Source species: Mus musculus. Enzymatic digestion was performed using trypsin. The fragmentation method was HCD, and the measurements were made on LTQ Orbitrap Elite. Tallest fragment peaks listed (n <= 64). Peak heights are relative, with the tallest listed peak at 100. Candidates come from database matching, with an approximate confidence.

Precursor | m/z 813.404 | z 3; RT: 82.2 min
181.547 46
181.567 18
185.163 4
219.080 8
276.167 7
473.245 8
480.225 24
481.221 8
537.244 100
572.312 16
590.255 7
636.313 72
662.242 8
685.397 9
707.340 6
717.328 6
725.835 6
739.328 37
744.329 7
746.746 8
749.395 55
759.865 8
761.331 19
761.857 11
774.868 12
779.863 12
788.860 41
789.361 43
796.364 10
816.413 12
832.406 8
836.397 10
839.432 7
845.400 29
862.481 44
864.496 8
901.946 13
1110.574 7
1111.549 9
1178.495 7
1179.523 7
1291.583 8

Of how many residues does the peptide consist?
23 residues long.

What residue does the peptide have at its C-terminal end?
Arginine (R)

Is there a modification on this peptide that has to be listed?
Yes, the peptide carries oxidation on M2 and oxidation on M21.

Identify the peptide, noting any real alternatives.
AM[Oxidation]QDAEVSKSDIGEVILVGGM[Oxidation]TR (firm)

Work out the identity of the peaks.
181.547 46 ?
181.567 18 ?
185.163 4 ?
219.080 8 b2
276.167 7 y2
473.245 8 y5-64
480.225 24 y4
481.221 8 ?
537.244 100 y5
572.312 16 y6-64
590.255 7 ?
636.313 72 y6
662.242 8 b6
685.397 9 y7-64
707.340 6 ?
717.328 6 ?
725.835 6 ?
739.328 37 b14(2+)
744.329 7 ?
746.746 8 ?
749.395 55 y7
759.865 8 ?
761.331 19 ?
761.857 11 ?
774.868 12 ?
779.863 12 b15-18(2+)
788.860 41 b15(2+)
789.361 43 b15(2+)+i
796.364 10 ?
816.413 12 ?
832.406 8 ?
836.397 10 b16-18(2+)
839.432 7 ?
845.400 29 b16(2+)
862.481 44 y8
864.496 8 ?
901.946 13 b17(2+)
1110.574 7 y21(2+)
1111.549 9 ?
1178.495 7 b11
1179.523 7 ?
1291.583 8 b12

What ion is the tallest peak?
m/z 537.244 is y5: the last 5 residues (GGMTR), charge 1+.

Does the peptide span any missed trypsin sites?
Number missed: 1, directly after K9.